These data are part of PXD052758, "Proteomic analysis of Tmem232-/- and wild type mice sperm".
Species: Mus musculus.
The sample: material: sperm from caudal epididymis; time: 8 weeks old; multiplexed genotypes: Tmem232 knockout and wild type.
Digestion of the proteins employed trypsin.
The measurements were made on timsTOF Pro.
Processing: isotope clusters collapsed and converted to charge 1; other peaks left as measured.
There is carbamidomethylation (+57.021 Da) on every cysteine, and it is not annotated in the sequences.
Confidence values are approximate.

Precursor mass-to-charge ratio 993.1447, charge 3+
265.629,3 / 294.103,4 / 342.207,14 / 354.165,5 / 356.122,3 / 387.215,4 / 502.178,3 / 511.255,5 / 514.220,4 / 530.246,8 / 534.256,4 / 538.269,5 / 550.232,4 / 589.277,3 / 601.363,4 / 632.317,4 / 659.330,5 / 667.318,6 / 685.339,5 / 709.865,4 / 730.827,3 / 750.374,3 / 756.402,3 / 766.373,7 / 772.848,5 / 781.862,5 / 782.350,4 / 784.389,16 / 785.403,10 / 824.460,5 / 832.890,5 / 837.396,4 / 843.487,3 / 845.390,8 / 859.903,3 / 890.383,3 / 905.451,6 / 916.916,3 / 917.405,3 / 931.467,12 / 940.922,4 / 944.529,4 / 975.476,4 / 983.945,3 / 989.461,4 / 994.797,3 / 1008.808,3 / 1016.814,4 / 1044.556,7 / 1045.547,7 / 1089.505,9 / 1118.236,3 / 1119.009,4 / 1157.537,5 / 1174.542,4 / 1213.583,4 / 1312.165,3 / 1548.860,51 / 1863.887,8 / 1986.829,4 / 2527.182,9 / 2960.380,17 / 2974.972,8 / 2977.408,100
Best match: HAELSFVFLTDGVTGNDSLEESVHSMR, probability 90%
Mods: none
Explained intensity: 44%
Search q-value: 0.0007
Neutral mass: 2976.412 Da
Peak identities:
265.629: y4++
530.246: y4
538.269: b5
659.330: b12++
667.318: b6-H2O
685.339: b6
730.827: y13++
750.374: b14-H2O++
756.402: a7
772.848: y14-NH3++
784.389: b7
845.390: y7
916.916: y17++
931.467: b8
1044.556: b9
1157.537: y10-NH3
1174.542: y10
2527.182: y23
2977.408: precursor